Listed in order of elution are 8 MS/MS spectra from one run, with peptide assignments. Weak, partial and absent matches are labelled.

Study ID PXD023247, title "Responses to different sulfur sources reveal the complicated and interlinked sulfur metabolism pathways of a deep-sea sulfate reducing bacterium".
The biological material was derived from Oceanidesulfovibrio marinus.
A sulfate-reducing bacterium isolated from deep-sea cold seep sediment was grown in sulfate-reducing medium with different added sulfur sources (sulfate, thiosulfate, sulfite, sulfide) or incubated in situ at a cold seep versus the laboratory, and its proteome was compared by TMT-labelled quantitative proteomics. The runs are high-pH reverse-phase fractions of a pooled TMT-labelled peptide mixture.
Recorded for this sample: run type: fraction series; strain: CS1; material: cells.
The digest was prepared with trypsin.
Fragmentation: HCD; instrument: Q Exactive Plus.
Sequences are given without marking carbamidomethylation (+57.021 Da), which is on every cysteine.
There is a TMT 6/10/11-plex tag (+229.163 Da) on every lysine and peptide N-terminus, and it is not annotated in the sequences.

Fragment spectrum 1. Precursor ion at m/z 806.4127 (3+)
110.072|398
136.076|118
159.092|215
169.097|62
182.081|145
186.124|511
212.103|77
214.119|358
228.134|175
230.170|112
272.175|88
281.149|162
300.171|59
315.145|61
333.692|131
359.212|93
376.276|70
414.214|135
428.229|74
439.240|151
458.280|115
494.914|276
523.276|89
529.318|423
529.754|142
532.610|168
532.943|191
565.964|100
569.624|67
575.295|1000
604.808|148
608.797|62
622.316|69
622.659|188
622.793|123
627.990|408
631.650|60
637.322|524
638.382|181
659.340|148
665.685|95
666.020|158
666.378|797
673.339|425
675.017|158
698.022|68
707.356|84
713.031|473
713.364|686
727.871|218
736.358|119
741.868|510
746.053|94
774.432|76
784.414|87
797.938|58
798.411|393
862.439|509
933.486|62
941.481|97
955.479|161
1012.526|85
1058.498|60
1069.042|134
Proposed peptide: EVAHPNTTEHHIQWINVY
Posterior probability: 0.99
Modifications: only the fixed ones
Molecular formula: C107[13C]4H162N29[15N]O31
Calculated monoisotopic mass: 2416.2127 Da
Protein: Neelaredoxin (DQK91_14115, A0A6P1ZET7)
Neutral mass: 2416.216 Da
Peptide ends: one end was not made by the enzyme
Ions assigned: 110.072 [immonium H], 136.076 [immonium Y], 159.092 [immonium W], 182.081 [y1], 230.170 [cleaved tag], 281.149 [y2], 333.692 [b4^2], 359.212 [b1], 414.214 [WIN internal], 428.229 [IQW internal], 439.240 [b6^2], 458.280 [b2], 529.318 [b3], 604.808 [b9^2], 638.382 [a4], 666.378 [b4], 673.339 [b10^2], 741.868 [b11^2], 798.411 [b12^2], 862.439 [b13^2], 955.479 [b14^2], 1069.042 [b16^2]

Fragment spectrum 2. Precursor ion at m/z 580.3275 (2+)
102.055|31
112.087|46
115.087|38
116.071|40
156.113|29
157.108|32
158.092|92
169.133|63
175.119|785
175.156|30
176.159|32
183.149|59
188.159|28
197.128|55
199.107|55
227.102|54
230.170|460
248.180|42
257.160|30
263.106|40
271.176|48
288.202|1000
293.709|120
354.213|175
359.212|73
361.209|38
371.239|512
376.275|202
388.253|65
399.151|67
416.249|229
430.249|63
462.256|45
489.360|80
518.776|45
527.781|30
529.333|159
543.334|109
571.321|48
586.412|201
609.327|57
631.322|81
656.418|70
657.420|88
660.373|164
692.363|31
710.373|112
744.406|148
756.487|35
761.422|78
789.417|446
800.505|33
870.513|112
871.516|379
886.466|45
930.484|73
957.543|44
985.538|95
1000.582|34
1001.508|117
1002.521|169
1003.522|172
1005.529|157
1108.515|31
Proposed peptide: WIMEPVR
Posterior probability: 0.99
Modifications: only the fixed ones
Molecular formula: C51[13C]4H87N12[15N]O12S
Calculated monoisotopic mass: 1158.6422 Da
Protein: (Fe-S)-binding protein (DQK91_17340, A0A6P1ZEM3)
Neutral mass: 1158.640 Da
Peptide ends: one end was not made by the enzyme
Ions assigned: 102.055 [immonium E], 112.087 [immonium R-NH3], 157.108 [y1-H2O], 158.092 [y1-NH3], 175.119 [y1], 230.170 [cleaved tag], 257.160 [y2-NH3], 354.213 [y3-NH3], 371.239 [y3], 388.253 [a1], 416.249 [b1], 529.333 [b2], 571.321 [p-H2O^2], 631.322 [y5], 660.373 [b3], 744.406 [y6], 761.422 [a4], 789.417 [b4], 886.466 [b5], 957.543 [a6], 985.538 [b6]

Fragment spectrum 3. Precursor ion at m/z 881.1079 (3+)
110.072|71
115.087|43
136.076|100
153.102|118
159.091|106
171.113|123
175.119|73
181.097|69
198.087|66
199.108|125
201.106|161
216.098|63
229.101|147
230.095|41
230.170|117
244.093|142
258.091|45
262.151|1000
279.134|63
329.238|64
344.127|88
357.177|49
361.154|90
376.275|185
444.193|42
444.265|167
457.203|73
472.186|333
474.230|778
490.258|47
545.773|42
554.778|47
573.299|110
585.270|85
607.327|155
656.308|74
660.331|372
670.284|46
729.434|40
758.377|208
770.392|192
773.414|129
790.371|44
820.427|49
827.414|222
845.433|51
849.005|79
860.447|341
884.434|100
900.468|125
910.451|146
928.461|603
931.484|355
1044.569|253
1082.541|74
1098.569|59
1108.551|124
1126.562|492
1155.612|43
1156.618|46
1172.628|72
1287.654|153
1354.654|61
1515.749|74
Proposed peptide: VDYYGTPTPMN(+0.98)QLASISVPDSR
Posterior probability: 0.98
Modifications: deamidation on N11
Molecular formula: C113[13C]4H182N27[15N]O39S
Calculated monoisotopic mass: 2640.2944 Da
Protein: Ribosome-recycling factor (frr, A0A6P1ZM55)
Neutral mass: 2640.302 Da
Ions assigned: 136.076 [immonium Y], 171.113 [TP-CO internal], 175.119 [y1], 181.097 [TP-H2O internal], 199.108 [TP internal], 201.106 [PM-CO internal], 216.098 [N(+0.98)Q-CO internal], 229.101 [PM internal], 230.170 [cleaved tag], 244.093 [N(+0.98)Q internal], 262.151 [y2], 329.238 [b1], 344.127 [PMN(+0.98) internal], 357.177 [N(+0.98)QL internal], 444.265 [b2], 457.203 [y4-NH3], 472.186 [PMN(+0.98)Q internal], 474.230 [y4], 573.299 [y5], 585.270 [PMN(+0.98)QL internal], 607.327 [b3], 656.308 [PMN(+0.98)QLA internal], 660.331 [y6], 670.284 [PTPMN(+0.98)Q internal], 758.377 [y14^2], 770.392 [b4], 773.414 [y7], 827.414 [b5], 860.447 [y8], 900.468 [a6], 910.451 [b6-H2O], 928.461 [b6], 931.484 [y9], 1044.569 [y10], 1098.569 [a8], 1108.551 [b8-H2O], 1126.562 [b8], 1172.628 [y11], 1287.654 [y12], 1354.654 [b10], 1515.749 [y14]

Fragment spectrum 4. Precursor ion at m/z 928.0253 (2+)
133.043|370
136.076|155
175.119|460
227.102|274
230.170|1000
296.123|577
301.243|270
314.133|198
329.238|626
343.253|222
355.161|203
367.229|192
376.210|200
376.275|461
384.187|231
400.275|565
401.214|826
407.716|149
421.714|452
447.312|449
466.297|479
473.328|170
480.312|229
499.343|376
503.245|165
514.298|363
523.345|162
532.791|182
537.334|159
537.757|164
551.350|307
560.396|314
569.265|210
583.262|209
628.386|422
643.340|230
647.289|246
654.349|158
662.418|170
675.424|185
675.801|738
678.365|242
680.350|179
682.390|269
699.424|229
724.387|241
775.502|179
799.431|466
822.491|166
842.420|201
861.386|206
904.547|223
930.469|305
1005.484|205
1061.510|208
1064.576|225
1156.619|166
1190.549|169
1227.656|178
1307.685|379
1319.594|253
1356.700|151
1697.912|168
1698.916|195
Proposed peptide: VAVEAGSTGLW(+31.99)FK
Posterior probability: 0.90
Modifications: dioxidation on W11
Molecular formula: C80[13C]8H137N17[15N]2O24
Calculated monoisotopic mass: 1854.0293 Da
Protein: Transketolase (tkt, A0A6P1ZK50)
Neutral mass: 1854.036 Da
Ions assigned: 230.170 [cleaved tag], 301.243 [a1], 329.238 [b1], 376.275 [y1], 400.275 [b2], 499.343 [b3], 523.345 [y2], 628.386 [b4], 699.424 [b5], 724.387 [y3-NH3], 1156.619 [y8], 1227.656 [y9], 1356.700 [y10]

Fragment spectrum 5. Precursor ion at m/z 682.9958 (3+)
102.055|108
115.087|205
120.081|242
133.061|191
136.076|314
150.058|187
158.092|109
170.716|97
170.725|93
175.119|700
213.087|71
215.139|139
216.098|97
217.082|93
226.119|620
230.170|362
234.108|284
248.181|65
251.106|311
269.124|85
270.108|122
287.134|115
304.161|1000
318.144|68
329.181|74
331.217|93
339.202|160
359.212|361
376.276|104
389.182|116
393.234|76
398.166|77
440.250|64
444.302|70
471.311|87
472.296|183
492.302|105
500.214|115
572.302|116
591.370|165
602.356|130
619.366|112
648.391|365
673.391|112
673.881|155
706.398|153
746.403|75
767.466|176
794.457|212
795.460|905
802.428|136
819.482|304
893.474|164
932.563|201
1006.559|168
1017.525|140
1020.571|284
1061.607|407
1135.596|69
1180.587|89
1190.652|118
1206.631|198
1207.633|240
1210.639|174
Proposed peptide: QLMAESQYPDGFTVTM
Posterior probability: 0.85
Close rivals: something else, 0.15
Modifications: only the fixed ones
Molecular formula: C87[13C]4H140N19[15N]O29S2
Calculated monoisotopic mass: 2045.9641 Da
Protein: ABC transporter substrate-binding protein (DQK91_19555, A0A6P1ZEQ2)
Neutral mass: 2045.966 Da
Peptide ends: one end was not made by the enzyme
Ions assigned: 102.055 [immonium E], 120.081 [immonium F], 136.076 [immonium Y], 150.058 [y1], 230.170 [cleaved tag], 251.106 [y2], 471.311 [b2], 602.356 [b3], 673.391 [b4], 802.428 [b5], 1017.525 [b7], 1180.587 [b8]

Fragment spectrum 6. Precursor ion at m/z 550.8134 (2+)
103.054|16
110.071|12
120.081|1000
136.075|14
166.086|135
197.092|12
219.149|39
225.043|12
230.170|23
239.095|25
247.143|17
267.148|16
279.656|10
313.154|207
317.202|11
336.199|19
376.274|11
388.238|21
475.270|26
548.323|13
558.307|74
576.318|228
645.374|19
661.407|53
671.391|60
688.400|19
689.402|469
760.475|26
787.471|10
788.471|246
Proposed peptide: SASTLVFF
Posterior probability: 0.99
Modifications: only the fixed ones
Molecular formula: C50[13C]4H82N9[15N]O14
Calculated monoisotopic mass: 1099.6117 Da
Protein: uroporphyrinogen-III C-methyltransferase (cobA, A0ABX6NLR4)
Neutral mass: 1099.612 Da
Peptide ends: one end was not made by the enzyme
Ions assigned: 120.081 [immonium F], 166.086 [y1], 219.149 [VF-CO internal], 230.170 [cleaved tag], 247.143 [VF internal], 313.154 [y2], 317.202 [b1], 388.238 [b2], 475.270 [b3], 548.323 [a4], 558.307 [b4-H2O], 576.318 [b4], 661.407 [a5], 671.391 [b5-H2O], 689.402 [b5], 760.475 [a6], 788.471 [b6]

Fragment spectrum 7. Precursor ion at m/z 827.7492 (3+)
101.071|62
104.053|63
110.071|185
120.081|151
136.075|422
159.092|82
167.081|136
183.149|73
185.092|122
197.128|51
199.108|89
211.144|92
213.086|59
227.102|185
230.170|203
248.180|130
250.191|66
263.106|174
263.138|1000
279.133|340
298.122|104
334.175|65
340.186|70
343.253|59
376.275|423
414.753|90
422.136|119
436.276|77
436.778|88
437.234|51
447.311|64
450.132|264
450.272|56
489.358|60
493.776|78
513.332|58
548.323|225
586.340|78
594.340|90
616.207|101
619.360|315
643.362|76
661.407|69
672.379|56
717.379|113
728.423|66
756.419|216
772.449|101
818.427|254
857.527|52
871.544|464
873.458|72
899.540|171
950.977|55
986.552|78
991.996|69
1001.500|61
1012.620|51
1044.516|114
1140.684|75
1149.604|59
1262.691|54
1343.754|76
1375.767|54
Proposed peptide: INEMTPELGYNASLHTFAPF
Posterior probability: 0.75
Close rivals: something else, 0.25
Neutral mass: 2480.226 Da
Ions assigned: 104.053 [immonium M], 110.071 [immonium H], 120.081 [immonium F], 136.075 [immonium Y], 230.170 [cleaved tag], 263.138 [y2], 334.175 [y3], 340.186 [PEL internal], 343.253 [b1], 586.340 [b3], 717.379 [b4], 818.427 [b5], 991.996 [b16-H2O^2], 1044.516 [b7]

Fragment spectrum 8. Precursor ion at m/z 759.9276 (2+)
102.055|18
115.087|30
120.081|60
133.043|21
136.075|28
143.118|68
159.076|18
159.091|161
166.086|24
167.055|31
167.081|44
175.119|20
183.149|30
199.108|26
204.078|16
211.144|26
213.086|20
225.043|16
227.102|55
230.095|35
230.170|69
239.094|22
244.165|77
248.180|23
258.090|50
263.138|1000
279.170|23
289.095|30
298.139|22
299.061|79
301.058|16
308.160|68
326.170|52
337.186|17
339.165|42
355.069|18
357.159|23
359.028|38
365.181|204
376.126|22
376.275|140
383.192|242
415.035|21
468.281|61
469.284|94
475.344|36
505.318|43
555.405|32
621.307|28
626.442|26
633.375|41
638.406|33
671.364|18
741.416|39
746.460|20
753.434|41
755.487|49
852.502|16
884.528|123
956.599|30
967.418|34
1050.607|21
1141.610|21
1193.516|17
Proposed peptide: VLIAEEPCVLF
Posterior probability: 0.90
Modifications: only the fixed ones
Molecular formula: C68[13C]4H116N13[15N]O19S
Calculated monoisotopic mass: 1517.8366 Da
Protein: Indolepyruvate oxidoreductase subunit IorA (iorA, A0ABX6NCR0)
Neutral mass: 1517.841 Da
Peptide ends: one end was not made by the enzyme
Ions assigned: 102.055 [immonium E], 120.081 [immonium F], 133.043 [immonium C(cam)], 166.086 [y1], 230.170 [cleaved tag], 279.170 [y2], 555.405 [b3], 626.442 [b4], 755.487 [b5], 884.528 [b6], 1141.610 [b8]